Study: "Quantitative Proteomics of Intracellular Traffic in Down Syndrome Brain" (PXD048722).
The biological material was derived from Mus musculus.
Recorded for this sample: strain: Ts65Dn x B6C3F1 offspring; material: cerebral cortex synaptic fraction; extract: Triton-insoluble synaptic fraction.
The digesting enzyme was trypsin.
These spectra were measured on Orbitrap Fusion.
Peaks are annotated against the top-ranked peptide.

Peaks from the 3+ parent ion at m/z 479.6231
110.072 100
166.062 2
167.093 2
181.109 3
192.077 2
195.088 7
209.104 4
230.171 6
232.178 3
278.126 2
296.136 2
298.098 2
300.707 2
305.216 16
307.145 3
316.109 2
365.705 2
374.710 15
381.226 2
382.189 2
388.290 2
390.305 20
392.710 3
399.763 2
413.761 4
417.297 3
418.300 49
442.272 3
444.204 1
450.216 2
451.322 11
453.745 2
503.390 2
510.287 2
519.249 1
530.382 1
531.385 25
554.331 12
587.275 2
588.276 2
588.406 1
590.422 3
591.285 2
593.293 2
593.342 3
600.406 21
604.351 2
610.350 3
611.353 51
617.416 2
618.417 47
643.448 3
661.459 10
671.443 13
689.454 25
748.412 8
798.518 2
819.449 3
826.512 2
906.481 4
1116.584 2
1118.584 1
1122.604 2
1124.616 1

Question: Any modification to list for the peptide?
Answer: Yes: a TMTpro tag on the N-terminus and a TMTpro tag on K8.

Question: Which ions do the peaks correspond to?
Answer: 451.32 y1; 554.33 y2; 611.35 y3; 748.41 y4; 374.71 y4 2+; 819.45 y5; 906.48 y6; 453.75 y6 2+; 510.29 y7 2+; 418.30 b1; 531.39 b2; 618.42 b3; 689.45 b4; 826.51 b5; 413.76 b5 2+; 442.27 b6 2+; 593.34 y3-H2O; 600.41 b3-H2O; 671.44 b4-H2O; 390.31 a1; 503.39 a2; 590.42 a3; 661.46 a4; 798.52 a5; 167.09 HG-CO internal; 181.11 AH-CO internal; 195.09 HG internal; 209.10 AH internal; 278.13 SAH-H2O internal; 296.14 SAH internal; 298.10 HGC internal; 110.07 H immonium; 305.22 cleaved tag

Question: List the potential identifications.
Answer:
1) (tmtpro)-IISAHGCK(tmtpro) (confidence 0.99)